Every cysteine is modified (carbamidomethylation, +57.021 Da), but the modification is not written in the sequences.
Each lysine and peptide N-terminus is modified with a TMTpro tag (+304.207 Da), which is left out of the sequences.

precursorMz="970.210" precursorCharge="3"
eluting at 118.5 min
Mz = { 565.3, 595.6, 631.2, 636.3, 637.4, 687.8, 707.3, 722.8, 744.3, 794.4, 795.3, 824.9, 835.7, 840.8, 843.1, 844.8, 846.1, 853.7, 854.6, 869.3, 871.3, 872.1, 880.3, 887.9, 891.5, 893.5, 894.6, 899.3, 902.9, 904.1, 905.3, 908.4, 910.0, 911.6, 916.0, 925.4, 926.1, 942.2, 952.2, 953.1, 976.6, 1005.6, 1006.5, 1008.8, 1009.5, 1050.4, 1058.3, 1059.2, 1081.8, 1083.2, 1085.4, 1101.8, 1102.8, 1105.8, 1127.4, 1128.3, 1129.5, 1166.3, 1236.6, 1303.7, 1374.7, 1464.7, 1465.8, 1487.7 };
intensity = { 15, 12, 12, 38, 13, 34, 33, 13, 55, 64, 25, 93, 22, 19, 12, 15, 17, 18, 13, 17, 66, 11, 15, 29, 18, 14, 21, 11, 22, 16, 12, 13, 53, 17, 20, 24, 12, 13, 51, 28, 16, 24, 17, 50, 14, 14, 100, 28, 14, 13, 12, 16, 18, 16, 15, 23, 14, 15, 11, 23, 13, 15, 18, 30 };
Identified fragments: 636.3 y6; 637.4 y6 13C; 707.3 y7; 722.8 y14++; 794.4 y8; 795.3 y8 13C; 846.1 b12++; 853.7 y16++; 902.9 b13++; 911.6 b6; 952.2 b14++; 1008.8 b15++; 1058.3 b16++; 1101.8 b17++; 1105.8 y11; 1128.3 b18-H2O++; 1464.7 b10
Sequence: LVLPIAYEFNPELVLVSAGFDAAR
Posterior probability: 90%
Modified residues: only the fixed ones; Molecular formula: C131[13C]7H215N29[15N]2O37; Explained intensity: 35%; Bonds covered: 10 of 23; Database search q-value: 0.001; Protein: Protein deacetylase HDAC6 (HDAC6, Q9UBN7); Residues: 722-745; Taxon: Homo sapiens; Precursor neutral mass: 2907.608 Da

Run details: Biological source: Homo sapiens. Experimental condition: material: retina (macular punch inferior to fovea); mixed in multiplex: post-mortem interval 12 h and 18 h, 7 donors; fraction: high pH fraction 34% acetonitrile. Protease: trypsin. Fragmentation by CID; spectra measured on Orbitrap Eclipse. MS2 resolution: low (0.5 m/z tolerance).